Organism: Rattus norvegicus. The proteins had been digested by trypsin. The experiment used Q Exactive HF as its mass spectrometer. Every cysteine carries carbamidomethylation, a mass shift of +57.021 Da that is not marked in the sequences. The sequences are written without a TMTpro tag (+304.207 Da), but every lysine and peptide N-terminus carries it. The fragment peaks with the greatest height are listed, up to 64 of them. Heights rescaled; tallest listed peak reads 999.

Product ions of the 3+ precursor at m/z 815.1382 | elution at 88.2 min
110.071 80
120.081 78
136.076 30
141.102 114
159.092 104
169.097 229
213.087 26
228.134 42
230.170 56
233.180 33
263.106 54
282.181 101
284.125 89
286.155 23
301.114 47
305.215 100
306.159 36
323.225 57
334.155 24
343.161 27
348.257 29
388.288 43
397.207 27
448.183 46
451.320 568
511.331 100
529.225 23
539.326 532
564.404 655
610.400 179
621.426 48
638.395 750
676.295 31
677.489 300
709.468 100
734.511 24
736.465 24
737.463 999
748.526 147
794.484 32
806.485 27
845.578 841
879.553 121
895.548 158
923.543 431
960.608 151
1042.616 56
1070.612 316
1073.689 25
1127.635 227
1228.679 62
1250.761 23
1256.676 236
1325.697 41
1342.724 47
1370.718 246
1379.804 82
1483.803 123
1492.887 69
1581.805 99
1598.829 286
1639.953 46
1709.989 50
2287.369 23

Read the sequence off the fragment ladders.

The precursor sits at m/z 815.1382 with charge 3+, so the neutral mass is 2442.393 Da.

y series, read from the C-terminus, beginning at water plus a proton (19.018):
y1 451.320: +432.302 = K(+304.21)
y2 564.404: +113.084 = L/I
y3 677.489: +113.085 = L/I
y4 748.526: +71.037 = A
y5 845.578: +97.052 = P
y6 960.608: +115.030 = D
y7 1073.689: +113.081 = L/I
MH+ - last y ion: 1369.71 = a stretch that the mass alone does not identify

b series, reading in from the N-terminus, initial value a proton (1.007):
b2 539.326: +538.319 = a gap consistent with A + Y, or F + S, or H + P, after taking off the terminal +304.21
b3 638.395: +99.069 = V
b4 737.463: +99.068 = V
b5 923.543: +186.080 = W
b6 1070.612: +147.069 = F
b7 1127.635: +57.023 = G
b8 1256.676: +129.041 = E
b9 1370.718: +114.042 = N
b10 1483.803: +113.085 = L/I
b11 1598.829: +115.026 = D

The steps fix <538.319>VVWFGENLDPALLK, where a mass stands for residues that they leave open. I and L are not distinguished.

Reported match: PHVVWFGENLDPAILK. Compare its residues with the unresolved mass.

[TMTpro]-PH accounts for the 538.319 gap (calc. 538.319).
Calculated mass 2442.392 Da; observed 2442.393 Da.

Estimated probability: 99%
Identified fragments: b4 = 737.463 | y5 = 845.578 | b3 = 638.395 | y2 = 564.404 | y1 = 451.320 | b2 = 539.326 | b5 = 923.543 | b6 = 1070.612 | y3 = 677.489 | b11 = 1598.829 | b9 = 1370.718 | b8 = 1256.676 | internal PA = 169.097 | b7 = 1127.635 | a3 = 610.400 | a5 = 895.548 | y6 = 960.608 | y4 = 748.526 | b10 = 1483.803 | internal PA-CO = 141.102 | imm W = 159.092 | internal PAI = 282.181 | whole tag = 305.215 | a4 = 709.468 | a2 = 511.331 | b11-NH3 = 1581.805 | internal DPA = 284.125 | imm H = 110.071 | imm F = 120.081 | a8 = 1228.679 | a6 = 1042.616 | internal GEN = 301.114 | a9 = 1342.724 | internal FGEN = 448.183 | internal NL = 228.134 | internal WF-CO = 306.159 | internal NLD = 343.161 | internal LDPA = 397.207 | internal DP = 213.087 | y7 = 1073.689 | internal WF = 334.155 | internal VW = 286.155